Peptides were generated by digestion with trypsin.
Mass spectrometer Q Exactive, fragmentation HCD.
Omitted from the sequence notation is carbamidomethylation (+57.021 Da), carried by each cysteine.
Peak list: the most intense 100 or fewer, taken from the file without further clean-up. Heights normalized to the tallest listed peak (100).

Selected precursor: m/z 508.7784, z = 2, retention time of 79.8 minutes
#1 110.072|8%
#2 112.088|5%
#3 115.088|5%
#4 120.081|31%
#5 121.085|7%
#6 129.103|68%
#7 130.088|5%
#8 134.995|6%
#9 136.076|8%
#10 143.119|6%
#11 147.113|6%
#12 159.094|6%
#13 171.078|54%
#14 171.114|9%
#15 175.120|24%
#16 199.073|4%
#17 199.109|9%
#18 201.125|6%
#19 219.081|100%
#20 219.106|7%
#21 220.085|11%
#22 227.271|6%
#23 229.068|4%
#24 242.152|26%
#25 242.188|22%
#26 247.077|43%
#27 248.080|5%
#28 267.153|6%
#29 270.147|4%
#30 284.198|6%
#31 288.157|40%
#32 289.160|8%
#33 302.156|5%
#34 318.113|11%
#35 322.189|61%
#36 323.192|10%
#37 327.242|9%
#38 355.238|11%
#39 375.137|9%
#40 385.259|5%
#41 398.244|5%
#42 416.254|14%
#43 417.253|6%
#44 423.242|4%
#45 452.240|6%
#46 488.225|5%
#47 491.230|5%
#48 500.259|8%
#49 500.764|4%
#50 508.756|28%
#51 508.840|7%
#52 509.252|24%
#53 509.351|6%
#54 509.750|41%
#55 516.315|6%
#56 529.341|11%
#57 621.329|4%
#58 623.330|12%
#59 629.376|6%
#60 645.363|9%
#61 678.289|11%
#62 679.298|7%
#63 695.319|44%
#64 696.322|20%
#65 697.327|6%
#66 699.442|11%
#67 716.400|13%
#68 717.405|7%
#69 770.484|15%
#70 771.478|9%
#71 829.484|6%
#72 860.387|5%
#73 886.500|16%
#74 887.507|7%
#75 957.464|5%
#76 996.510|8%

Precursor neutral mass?
Multiplying (m/z − 1.00728) by 2 gives a neutral mass of 1015.542 Da.

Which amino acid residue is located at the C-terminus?
A, that is, alanine.

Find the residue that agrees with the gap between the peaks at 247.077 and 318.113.
A residue mass of 71.037, that of alanine (A), matches the observed gap of 71.036.

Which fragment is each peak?
y_3 = 288.16; y_4 = 416.25; y_5 = 529.34; y_7 = 699.44; y_8 = 770.48; b_2 = 247.08; b_3 = 318.11; b_4 = 375.14; b_5 = 488.23; y_3-H2O = 270.15; y_4-H2O = 398.24; b_2-H2O = 229.07; a_2 = 219.08; p-NH3^2+ = 500.26; internal-AGL = 242.15; internal-GLL = 284.20; internal-AGLL = 355.24; a_2 isotope = 220.09; b_2 isotope = 248.08; y_3 isotope = 289.16; p-NH3^2+ isotope = 500.76

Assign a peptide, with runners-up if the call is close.
DMAGLLKPTA
P(correct): 99%

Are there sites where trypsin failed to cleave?
It has none.

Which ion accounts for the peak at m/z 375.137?
m/z 375.137 is labelled b_4, which refers to the first 4 residues (DMAG), charge 1+.

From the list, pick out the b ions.
b2, b3, b4 and b5.